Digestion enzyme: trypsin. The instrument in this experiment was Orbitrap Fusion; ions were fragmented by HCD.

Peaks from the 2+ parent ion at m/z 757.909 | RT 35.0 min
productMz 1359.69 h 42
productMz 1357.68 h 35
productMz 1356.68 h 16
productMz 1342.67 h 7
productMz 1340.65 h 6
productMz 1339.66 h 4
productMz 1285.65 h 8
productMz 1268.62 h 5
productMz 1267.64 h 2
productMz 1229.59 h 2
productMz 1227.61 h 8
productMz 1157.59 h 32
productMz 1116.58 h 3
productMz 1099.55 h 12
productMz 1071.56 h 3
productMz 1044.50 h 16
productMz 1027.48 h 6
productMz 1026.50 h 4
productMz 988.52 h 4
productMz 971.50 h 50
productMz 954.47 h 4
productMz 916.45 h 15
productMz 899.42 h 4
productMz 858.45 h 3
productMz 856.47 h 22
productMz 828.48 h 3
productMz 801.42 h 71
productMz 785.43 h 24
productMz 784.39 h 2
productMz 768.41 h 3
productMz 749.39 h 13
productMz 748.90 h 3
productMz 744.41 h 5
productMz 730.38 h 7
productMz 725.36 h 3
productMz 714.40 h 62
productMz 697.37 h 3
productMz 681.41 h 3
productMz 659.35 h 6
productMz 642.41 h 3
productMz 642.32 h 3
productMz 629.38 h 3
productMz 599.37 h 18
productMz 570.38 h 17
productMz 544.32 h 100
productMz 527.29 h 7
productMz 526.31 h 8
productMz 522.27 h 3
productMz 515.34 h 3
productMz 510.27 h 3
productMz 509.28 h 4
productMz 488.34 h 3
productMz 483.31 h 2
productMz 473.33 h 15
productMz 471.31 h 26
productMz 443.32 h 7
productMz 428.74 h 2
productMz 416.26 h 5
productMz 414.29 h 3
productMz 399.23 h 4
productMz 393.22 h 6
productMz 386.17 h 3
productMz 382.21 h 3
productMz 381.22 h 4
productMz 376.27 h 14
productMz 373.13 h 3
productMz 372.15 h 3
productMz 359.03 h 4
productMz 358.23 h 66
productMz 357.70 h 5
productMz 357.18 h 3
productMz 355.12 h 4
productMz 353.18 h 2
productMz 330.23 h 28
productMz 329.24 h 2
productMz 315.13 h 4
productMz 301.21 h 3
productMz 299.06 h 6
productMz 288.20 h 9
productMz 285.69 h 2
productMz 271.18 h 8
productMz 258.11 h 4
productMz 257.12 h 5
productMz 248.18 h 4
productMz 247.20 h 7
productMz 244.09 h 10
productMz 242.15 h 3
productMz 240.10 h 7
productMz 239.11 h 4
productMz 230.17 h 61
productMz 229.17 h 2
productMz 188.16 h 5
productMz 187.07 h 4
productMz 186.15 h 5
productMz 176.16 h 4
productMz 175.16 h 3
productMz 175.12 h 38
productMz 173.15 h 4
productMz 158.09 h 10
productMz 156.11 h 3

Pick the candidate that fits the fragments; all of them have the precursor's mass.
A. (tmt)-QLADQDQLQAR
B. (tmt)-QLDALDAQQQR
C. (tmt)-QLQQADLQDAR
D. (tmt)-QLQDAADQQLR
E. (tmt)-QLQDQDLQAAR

D = (tmt)-QLQDAADQQLR. Tally of matched b and y ions: 8 for A, 6 for B, 7 for C, 19 for D and 9 for E.

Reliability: almost certain, 99%
Peak annotations: y1 at 175.12, y2 at 288.20, y3 at 416.26, y4 at 544.32, y5 at 659.35, y6 at 730.38, y7 at 801.42, y8 at 916.45, y9 at 1044.50, y10 at 1157.59, b1 at 358.23, b2 at 471.31, b3 at 599.37, b4 at 714.40, b5 at 785.43, b6 at 856.47, b7 at 971.50, b8 at 1099.55, b9 at 1227.61, y1-NH3 at 158.09, y2-NH3 at 271.18, y3-NH3 at 399.23, y4-H2O at 526.31, y4-NH3 at 527.29, y5-NH3 at 642.32, y7-NH3 at 784.39, y8-NH3 at 899.42, y9-H2O at 1026.50, y9-NH3 at 1027.48, b4-NH3 at 697.37, b5-NH3 at 768.41, b7-NH3 at 954.47, a1 at 330.23, a2 at 443.32, a6 at 828.48, a8 at 1071.56, prec-H2O^2 at 748.90, prec-NH3^2 at 749.39, int DA at 187.07, int LQ at 242.15, int QD at 244.09, int QQ at 257.12, int DAA at 258.11, int QDA at 315.13, int LQD at 357.18, int DQQ at 372.15, int DAAD at 373.13, int QDAA at 386.17, whole tag at 230.17